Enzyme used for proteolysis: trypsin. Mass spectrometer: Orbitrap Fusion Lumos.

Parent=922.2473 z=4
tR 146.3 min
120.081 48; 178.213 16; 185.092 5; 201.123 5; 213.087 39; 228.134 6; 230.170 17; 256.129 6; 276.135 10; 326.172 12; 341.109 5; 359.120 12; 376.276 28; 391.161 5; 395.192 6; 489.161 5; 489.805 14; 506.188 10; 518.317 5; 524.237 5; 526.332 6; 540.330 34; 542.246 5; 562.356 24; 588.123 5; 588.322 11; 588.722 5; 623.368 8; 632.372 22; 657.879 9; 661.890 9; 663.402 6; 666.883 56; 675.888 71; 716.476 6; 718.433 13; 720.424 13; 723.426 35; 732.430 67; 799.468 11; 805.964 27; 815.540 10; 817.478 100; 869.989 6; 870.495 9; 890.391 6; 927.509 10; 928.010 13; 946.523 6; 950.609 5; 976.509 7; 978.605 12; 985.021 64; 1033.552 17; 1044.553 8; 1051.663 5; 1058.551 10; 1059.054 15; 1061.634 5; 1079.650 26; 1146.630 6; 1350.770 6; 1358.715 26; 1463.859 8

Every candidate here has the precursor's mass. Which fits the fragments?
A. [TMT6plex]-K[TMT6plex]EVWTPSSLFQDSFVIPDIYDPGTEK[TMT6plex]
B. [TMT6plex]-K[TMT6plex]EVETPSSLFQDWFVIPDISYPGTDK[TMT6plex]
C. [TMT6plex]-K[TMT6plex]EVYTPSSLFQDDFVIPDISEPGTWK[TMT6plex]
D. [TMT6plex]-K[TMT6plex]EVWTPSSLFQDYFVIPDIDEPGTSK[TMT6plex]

Candidate C, [TMT6plex]-K[TMT6plex]EVYTPSSLFQDDFVIPDISEPGTWK[TMT6plex].

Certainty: 99%
Interpreted peaks: 376.276 y1 +K[TMT6plex] | 562.356 y2 +W | 663.402 y3 +T | 720.424 y4 +G | 817.478 y5 +P | 946.523 y6 +E | 1033.552 y7 +S | 1146.630 y8 +I | 1358.715 y10 +PD | 716.476 b2 +[TMT6plex]-K[TMT6plex]E | 815.540 b3 +V | 978.605 b4 +Y | 489.805 b4++ | 1079.650 b5 +T | 540.330 b5++ | 632.372 b7++ +PS | 1350.770 b8 +S | 675.888 b8++ | 1463.859 b9 +L | 732.430 b9++ | 805.964 b10++ +F | 869.989 b11++ +Q | 927.509 b12++ +D | 985.021 b13++ +D | 1058.551 b14++ +F | 799.468 y5-H2O | 1061.634 b5-H2O | 623.368 b7-H2O++ | 666.883 b8-H2O++ | 723.426 b9-H2O++ | 976.509 b13-NH3++ | 950.609 a4 | 1051.663 a5 | 185.092 internal PS | 201.123 internal SL | 213.087 internal PD | 256.129 internal PGT | 276.135 internal FQ | 326.172 internal IPD | 359.120 internal QDD | 391.161 internal FQD | 506.188 internal FQDD | 542.246 internal PDISE | 120.081 imm(F) | 230.170 whole tag | 870.495 b11++ isotope | 928.010 b12++ isotope | 1059.054 b14++ isotope